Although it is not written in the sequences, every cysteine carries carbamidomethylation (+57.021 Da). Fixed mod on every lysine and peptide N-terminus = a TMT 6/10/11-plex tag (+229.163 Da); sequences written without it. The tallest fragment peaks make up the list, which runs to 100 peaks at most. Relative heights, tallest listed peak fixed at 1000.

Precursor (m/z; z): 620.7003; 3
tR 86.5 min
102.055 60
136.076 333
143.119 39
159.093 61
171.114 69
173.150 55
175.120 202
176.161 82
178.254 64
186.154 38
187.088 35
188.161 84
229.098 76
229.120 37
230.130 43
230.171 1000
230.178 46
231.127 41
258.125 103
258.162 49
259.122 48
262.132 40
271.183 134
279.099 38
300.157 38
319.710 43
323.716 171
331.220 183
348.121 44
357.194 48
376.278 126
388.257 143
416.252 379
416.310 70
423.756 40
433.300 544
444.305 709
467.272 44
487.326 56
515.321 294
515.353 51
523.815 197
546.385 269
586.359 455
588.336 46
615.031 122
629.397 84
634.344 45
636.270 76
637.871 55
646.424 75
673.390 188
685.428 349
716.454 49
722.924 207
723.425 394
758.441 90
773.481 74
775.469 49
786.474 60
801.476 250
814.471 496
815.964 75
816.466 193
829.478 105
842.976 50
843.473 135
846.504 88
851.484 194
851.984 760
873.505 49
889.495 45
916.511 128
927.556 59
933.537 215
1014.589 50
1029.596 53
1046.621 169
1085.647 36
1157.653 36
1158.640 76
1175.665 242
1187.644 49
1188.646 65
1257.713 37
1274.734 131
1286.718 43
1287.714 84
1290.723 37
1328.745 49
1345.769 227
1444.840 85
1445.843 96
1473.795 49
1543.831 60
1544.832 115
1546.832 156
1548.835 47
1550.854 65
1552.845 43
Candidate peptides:
  WVAVELSAENKR - 0.99
Error: +6.4 ppm | Explained intensity: 52% | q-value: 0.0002 | Protein's organism: Desulfitobacterium hafniense | Measured neutral mass: 1859.079 Da | Stretches of unproven order: N10-K11
Fragment ions: 102.055 -> imm(E), 143.119 -> int(VA-CO), 159.093 -> imm(W), 171.114 -> int(VA), 175.120 -> y1, 229.120 -> int(VE), 230.171 -> tag ion, 300.157 -> int(AVE), 323.716 -> y3++, 388.257 -> a1, 416.252 -> b1, 423.756 -> y5++, 467.272 -> y6++, 487.326 -> a2, 515.321 -> b2, 515.353 -> y2-NH3, 523.815 -> y7++, 586.359 -> b3, 588.336 -> y8++, 615.031 -> p-NH3+++, 629.397 -> y3-NH3, 637.871 -> y9++, 646.424 -> y3, 673.390 -> y10++, 685.428 -> b4, 722.924 -> y11++, 758.441 -> y4-NH3, 775.469 -> y4, 786.474 -> a5, 814.471 -> b5, 829.478 -> y5-NH3, 846.504 -> y5, 916.511 -> y6-NH3, 927.556 -> b6, 933.537 -> y6, 1014.589 -> b7, 1029.596 -> y7-NH3, 1046.621 -> y7, 1157.653 -> y8-H2O, 1158.640 -> y8-NH3, 1175.665 -> y8, 1257.713 -> y9-NH3, 1274.734 -> y9, 1328.745 -> y10-NH3, 1345.769 -> y10, 1444.840 -> y11, 1445.843 -> y11 13C

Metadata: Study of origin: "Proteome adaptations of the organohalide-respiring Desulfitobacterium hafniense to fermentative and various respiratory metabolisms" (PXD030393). The sample is from Desulfitobacterium hafniense DCB-2. Sample details: strain: DCB-2; material: cells; extract: OFF-Gel peptide fraction; fraction: 07. Protease used: trypsin. Acquired on Orbitrap Fusion Lumos with HCD.